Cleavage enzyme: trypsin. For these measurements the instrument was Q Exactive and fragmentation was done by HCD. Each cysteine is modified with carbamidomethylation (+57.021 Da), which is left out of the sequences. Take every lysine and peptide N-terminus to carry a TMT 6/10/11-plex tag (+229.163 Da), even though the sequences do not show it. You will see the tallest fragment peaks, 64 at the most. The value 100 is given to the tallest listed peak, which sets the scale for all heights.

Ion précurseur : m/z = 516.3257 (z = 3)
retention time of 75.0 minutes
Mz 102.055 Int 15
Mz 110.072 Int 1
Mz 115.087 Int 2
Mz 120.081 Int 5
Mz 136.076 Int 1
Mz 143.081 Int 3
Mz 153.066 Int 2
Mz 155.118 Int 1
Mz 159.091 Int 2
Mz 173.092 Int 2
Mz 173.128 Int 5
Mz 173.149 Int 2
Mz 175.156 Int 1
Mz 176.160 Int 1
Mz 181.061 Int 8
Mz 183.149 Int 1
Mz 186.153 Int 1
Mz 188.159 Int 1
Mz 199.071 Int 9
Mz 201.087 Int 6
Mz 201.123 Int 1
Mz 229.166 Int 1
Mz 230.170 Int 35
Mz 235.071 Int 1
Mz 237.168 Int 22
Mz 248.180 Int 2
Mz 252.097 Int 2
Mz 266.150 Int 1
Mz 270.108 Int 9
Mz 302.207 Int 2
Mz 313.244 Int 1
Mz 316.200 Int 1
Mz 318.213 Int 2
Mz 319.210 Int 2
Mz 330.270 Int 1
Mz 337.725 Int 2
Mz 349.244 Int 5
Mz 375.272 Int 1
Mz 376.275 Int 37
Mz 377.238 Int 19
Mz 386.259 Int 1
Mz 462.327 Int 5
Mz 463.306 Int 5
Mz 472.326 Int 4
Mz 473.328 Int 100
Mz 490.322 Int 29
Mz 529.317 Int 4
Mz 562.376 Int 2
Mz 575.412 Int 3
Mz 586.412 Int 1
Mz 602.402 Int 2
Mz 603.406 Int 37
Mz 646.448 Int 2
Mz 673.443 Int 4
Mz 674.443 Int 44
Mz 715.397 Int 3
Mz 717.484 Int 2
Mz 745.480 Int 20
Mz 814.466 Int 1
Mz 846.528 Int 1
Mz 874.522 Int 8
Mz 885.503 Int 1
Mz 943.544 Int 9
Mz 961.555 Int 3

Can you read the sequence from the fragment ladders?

A neutral mass of 1545.955 Da follows from the precursor at m/z 516.3257 with charge 3+.

y series, reading in from the C-terminus, initial value water plus a proton (19.018):
y1 376.275: +357.257 = K(+229.16)
y2 473.328: +97.053 = P
y3 586.412: +113.084 = L/I
y4 673.443: +87.031 = S
From the last y ion to the intact peptide (MH+): 873.52 = an unassigned stretch

Start at 1.007 (a proton) and follow the b series from the N-terminus:
b1 377.238: +376.231 = F with the terminal +229.16
b2 490.322: +113.084 = L/I
b3 603.406: +113.084 = L/I
b4 674.443: +71.037 = A
b5 745.480: +71.037 = A
b6 874.522: +129.042 = E
b7 961.555: +87.033 = S
From the last b ion to the whole peptide (MH+, less water): 567.40 = an unassigned stretch

Record: peptide FILAAESLPK, matched; mass 1545.954 Da, calculated. The ladders do not distinguish L from I.

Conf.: confident
Ion assignments: immonium E 102.055; int(AA-CO) 115.087; immonium F 120.081; int(AA) 143.081; int(AE-CO) 173.092; int(SL-CO) 173.128; int(AE) 201.087; int(SL) 201.123; whole tag 230.170; y2²⁺ 237.168; a1 349.244; y1 376.275; b1 377.238; a2 462.327; y2 473.328; b2 490.322; a3 575.412; y3 586.412; b3 603.406; a4 646.448; y4 673.443; b4 674.443; a5 717.484; b5 745.480; a6 846.528; b6 874.522; b7-H2O 943.544; b7 961.555